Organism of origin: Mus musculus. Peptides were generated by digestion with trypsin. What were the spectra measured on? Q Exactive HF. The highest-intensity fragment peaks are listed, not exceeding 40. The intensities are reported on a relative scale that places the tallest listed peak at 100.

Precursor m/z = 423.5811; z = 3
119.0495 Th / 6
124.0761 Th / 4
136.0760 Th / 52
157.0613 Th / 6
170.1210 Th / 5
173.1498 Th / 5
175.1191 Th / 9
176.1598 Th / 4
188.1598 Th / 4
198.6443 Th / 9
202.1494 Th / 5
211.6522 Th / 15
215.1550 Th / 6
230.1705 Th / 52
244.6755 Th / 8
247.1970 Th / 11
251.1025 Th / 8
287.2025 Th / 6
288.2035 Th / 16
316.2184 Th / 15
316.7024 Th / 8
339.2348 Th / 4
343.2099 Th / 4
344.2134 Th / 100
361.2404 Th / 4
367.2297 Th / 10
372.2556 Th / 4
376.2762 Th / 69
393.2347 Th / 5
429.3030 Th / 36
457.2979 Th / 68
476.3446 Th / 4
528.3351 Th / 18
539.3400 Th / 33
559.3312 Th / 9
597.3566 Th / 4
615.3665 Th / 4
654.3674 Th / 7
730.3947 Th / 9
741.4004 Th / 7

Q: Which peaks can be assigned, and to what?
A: y1 +K[TMT6plex] 376.2762; y2 +Y 539.3400; y3 +D 654.3674; y4 +S 741.4004; b1 +[TMT6plex]-N 344.2134; b2 +I 457.2979; b3 +A 528.3351; b4 +S 615.3665; b5 +D 730.3947; b4-H2O 597.3566; a1 316.2184; a2 429.3030; immonium Y 136.0760; cleaved tag 230.1705

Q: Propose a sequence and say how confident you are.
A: [TMT6plex]-NIASDYK[TMT6plex]
Posterior probability: 99%
Runners-up: none found